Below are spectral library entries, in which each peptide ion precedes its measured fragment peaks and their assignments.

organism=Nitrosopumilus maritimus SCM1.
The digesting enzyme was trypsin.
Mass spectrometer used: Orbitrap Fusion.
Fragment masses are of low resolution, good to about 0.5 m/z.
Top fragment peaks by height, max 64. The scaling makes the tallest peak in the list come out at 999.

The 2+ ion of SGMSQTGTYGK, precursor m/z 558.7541
841.5 / 999 y8
842.4 / 438 y8 isotope
626.4 / 411 y6
550.3 / 356
525.3 / 263 y5
129.1 / 262 y1-H2O
390.7 / 255
627.3 / 228
390.3 / 211
737.4 / 207 y7-NH3
367.2 / 199 y3
754.4 / 195 y7
550.8 / 186
276.2 / 184 b3
175.1 / 155
204.2 / 148 y2
526.3 / 144
145.1 / 134 b2
309.2 / 131
147.1 / 131 y1
361.2 / 126
412.3 / 124
972.5 / 120 y9
549.8 / 113 p-H2O++
412.7 / 112
226.1 / 112
130.1 / 109
239.2 / 107
800.5 / 107
824.4 / 105 y8-NH3
231.1 / 104
216.1 / 103
506.2 / 99
466.2 / 98
584.3 / 91
861.4 / 89
823.4 / 88 y8-H2O
738.4 / 87 y7-NH3 isotope
468.3 / 86 y4
469.3 / 86
234.2 / 84
721.4 / 84
110.1 / 80
829.4 / 80
345.1 / 79 b4-H2O
652.4 / 79
363.2 / 78 b4
758.4 / 78
529.8 / 76
359.3 / 75
219.1 / 74
755.5 / 73 y7 isotope
502.3 / 71
961.4 / 70
736.4 / 69 y7-H2O
529.4 / 69
171.1 / 67
371.3 / 64
113.1 / 64
608.3 / 64 y6-H2O
481.2 / 63
672.5 / 63
540.6 / 62
440.2 / 61
Chance of being right: 99%